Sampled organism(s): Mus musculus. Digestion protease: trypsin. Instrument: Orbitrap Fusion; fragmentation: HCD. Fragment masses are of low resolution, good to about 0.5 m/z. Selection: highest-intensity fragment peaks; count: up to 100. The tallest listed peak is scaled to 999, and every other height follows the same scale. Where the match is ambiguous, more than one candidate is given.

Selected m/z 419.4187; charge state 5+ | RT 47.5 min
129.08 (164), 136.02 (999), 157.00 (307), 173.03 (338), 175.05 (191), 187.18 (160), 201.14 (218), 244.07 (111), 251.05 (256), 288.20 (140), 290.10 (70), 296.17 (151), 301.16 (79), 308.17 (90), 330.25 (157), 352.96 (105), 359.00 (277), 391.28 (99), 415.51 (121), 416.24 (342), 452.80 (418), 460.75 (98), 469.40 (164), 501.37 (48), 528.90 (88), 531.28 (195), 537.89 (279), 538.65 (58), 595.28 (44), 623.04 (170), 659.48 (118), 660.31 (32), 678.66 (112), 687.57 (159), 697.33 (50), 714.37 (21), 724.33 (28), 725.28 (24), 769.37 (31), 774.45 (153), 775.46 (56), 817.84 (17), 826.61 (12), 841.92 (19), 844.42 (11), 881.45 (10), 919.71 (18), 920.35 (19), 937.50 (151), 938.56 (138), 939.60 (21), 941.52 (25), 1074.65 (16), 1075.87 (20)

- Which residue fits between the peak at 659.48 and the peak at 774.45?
  Spacing 114.97 -> aspartate (D), residue mass 115.03.

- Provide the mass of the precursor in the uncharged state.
  2092.057 Da, which is the difference m/z − 1.00728 multiplied by 5.

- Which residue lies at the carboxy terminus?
  Arginine (R).

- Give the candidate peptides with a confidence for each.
  ISLQDYEGLHYDKDKLR, 0.99

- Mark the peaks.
  136.02 Imm-Y
157.00 y1-H2O
173.03 a2
175.05 y1
201.14 b2
288.20 y2
296.17 b3-H2O
330.25 y5^2
359.00 y8^3
416.24 y3
469.40 y7^2
501.37 b9-H2O^2
528.90 y8-H2O^2
531.28 y4
537.89 y8^2
623.04 y10^2
659.48 y5
687.57 y11^2
769.37 y12^2
774.45 y6
775.46 y6 M+1
937.50 y7
1074.65 y8

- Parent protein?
  Diacylglycerol kinase iota (Dgki, D3YWQ0), residues 726 to 742.

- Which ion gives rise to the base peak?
  At m/z 136.02 the ion is Imm-Y, which denotes the immonium ion of tyrosine.

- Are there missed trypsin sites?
  It contains 2, located after K13 and K15.